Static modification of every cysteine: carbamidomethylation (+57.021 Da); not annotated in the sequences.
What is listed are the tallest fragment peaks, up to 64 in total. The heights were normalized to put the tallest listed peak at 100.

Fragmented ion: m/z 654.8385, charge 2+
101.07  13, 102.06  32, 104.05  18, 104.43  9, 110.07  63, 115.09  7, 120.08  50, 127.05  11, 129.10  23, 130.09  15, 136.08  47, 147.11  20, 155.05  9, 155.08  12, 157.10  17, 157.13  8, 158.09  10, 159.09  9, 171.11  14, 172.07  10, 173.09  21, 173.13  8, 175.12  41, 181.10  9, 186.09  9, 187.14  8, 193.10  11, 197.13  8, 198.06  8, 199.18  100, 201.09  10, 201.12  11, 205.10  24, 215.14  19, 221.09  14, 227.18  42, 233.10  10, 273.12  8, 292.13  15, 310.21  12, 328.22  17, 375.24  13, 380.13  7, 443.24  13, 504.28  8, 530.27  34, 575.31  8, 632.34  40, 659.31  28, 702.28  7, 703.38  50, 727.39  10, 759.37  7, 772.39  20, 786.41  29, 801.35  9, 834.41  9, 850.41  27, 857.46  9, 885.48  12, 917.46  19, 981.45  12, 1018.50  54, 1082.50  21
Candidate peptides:
#1 IITMM(+15.99)AGAESIR: probable
#2 IITM(+15.99)MAGAESIR: outside chance
The fragments leave the site open.
Modifications: oxidation on M5 | Elemental formula: C54H97N15O18S2 | Matched intensity: 43% | Bonds covered: 9 of 11 | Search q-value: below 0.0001 | Source protein: Aspartate--tRNA(Asp/Asn) ligase (aspS, Q7WR42) | Stretches of unproven order: S10-I11
What each peak is, taking the likeliest candidate: {"y_1": 175.12, "y_3": 375.24, "y_4": 504.28, "y_5": 575.31, "y_6": 632.34, "y_7": 703.38, "y_8": 850.41, "y_9": 981.45, "y_10": 1082.50, "b_2": 227.18, "b_3": 328.22, "y_1-NH3": 158.09, "y_8-CH4SO": 786.41, "y_10-CH4SO": 1018.50, "b_3-H2O": 310.21, "a_2": 199.18, "internal TMM(+15.99)": 380.13, "imm(E)": 102.06, "imm(M)": 104.05}

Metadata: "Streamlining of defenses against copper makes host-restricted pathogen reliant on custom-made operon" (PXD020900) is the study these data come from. In terms of species, the sample is from Bordetella bronchiseptica. Cleavage enzyme: trypsin. The mass spectrometer was Q Exactive.